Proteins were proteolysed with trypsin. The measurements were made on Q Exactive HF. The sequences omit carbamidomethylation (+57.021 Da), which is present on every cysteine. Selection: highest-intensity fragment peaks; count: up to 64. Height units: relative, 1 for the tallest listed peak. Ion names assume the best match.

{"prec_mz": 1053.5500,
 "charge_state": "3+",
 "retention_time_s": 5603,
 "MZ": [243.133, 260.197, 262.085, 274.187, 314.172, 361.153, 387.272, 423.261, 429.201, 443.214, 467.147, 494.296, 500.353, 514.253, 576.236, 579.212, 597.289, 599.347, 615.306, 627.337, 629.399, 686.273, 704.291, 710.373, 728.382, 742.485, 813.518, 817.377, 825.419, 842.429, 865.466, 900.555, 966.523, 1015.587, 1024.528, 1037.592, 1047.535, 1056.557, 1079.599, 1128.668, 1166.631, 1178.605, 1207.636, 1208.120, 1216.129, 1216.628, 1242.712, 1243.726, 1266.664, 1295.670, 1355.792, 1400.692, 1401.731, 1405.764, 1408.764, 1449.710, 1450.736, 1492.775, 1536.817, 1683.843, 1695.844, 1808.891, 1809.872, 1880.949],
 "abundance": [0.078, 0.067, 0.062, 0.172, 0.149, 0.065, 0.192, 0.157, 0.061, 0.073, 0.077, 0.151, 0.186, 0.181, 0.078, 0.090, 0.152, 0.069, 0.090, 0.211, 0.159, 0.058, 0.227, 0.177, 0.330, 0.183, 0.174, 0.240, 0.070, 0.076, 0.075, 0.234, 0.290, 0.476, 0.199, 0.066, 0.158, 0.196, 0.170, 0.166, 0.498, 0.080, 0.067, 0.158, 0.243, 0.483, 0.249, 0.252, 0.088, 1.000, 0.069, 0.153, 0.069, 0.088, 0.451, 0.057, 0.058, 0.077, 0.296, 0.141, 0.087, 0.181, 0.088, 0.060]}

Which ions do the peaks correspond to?
y2 = 274.187, y3 = 387.272, y4 = 500.353, y5 = 629.399, y6 = 742.485, y7 = 813.518, y8 = 900.555, y9 = 1015.587, y10 = 1128.668, y11 = 1242.712, y12 = 1405.764, y16 = 1808.891, y22²⁺ = 1216.129, y23²⁺ = 1266.664, b3 = 314.172, b4 = 443.214, b5 = 514.253, b6 = 627.337, b7 = 728.382, b10 = 1037.592, y22-NH3²⁺ = 1207.636, b7-H2O = 710.373, p-H2O³⁺ = 1047.535, y22²⁺ isotope = 1216.628, y11 isotope = 1243.726

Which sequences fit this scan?
AELEALTPIVNQANSDSYNLDSALELLVR
P(correct): 0.99

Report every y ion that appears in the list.
y2, y3, y4, y5, y6, y7, y8, y9, y10, y11, y12, y16, y22 and y23.

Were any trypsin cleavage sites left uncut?
Count: 0.